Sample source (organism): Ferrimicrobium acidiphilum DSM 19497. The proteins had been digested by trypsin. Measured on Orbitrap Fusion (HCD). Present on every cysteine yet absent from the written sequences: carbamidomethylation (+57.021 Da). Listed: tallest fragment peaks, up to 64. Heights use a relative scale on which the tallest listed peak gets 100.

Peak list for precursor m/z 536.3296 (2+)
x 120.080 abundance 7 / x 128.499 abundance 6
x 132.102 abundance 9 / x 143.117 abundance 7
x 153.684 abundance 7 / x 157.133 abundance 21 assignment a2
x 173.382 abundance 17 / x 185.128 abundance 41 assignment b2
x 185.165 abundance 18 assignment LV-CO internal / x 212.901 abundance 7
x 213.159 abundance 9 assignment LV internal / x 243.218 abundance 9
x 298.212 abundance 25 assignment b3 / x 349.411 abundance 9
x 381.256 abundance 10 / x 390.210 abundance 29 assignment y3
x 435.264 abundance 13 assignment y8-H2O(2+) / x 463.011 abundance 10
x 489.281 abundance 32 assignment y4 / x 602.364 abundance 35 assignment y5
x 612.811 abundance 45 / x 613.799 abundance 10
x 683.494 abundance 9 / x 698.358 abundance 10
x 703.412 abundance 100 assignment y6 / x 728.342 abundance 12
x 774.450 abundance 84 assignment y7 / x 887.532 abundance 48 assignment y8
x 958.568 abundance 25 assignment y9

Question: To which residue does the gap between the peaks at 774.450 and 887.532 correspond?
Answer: The interval measures 113.082 and matches leucine or isoleucine (L/I), residue mass 113.084.

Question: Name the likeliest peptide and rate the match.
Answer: LALATLVSQR
Assignment confidence: confident, 99%

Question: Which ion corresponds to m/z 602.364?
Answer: m/z 602.364 is labelled y5, which refers to the last 5 residues (LVSQR), charge 1+.

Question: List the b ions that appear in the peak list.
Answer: b2 and b3.